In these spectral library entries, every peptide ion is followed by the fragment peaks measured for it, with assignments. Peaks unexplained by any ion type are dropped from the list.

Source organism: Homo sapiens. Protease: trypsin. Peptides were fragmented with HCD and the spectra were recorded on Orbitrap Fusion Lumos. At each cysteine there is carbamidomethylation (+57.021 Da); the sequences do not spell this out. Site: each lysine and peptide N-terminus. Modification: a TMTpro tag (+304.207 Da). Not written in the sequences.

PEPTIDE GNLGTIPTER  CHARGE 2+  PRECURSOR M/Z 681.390
158.093	4	y1-NH3
175.119	100	y1
287.135	7	y2-NH3
304.161	9	y2
305.215	9	whole tag
310.140	9	PTE-H2O internal
328.150	9	PTE internal
362.236	18	b1
388.183	7	y3-NH3
405.209	3	y3
448.284	4	a2
476.279	29	b2
485.235	84	y4-NH3
502.262	72	y4
561.368	12	a3
589.363	25	b3
598.319	6	y5-NH3
615.346	17	y5
646.385	22	b4
672.384	36	precursor-H2O 2+
698.383	4	y6-H2O
716.393	9	y6
719.438	12	a5
729.421	32	b5-H2O
747.432	93	b5
773.415	46	y7
832.521	22	a6
842.505	29	b6-H2O
860.516	98	b6
886.498	21	y8
983.513	10	y9-NH3
1000.541	21	y9
Assignment confidence: almost certain, 99%